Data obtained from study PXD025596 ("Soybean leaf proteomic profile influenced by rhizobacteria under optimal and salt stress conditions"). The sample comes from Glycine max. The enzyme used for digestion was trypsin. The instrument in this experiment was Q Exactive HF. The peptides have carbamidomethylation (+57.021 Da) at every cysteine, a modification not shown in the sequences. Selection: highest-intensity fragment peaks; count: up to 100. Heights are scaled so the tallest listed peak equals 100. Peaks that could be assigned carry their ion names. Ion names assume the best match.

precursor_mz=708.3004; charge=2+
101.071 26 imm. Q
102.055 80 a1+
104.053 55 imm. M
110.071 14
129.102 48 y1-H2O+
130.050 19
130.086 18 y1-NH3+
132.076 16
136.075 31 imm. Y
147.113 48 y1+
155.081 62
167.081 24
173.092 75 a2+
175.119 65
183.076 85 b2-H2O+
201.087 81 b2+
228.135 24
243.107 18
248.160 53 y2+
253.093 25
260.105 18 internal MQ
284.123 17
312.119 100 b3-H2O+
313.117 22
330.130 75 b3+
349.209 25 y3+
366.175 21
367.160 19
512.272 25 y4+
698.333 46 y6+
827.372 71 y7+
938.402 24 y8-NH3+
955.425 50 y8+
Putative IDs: {"EAEMQEADYTTK": 0.99}
Monoisotopic mass: 1414.5922 Da
Mass error: -4.2 ppm
Bond coverage: 9 of 11
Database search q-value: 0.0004
Source protein: MBD domain-containing protein (LOC100800976, A0A0R0K8M4)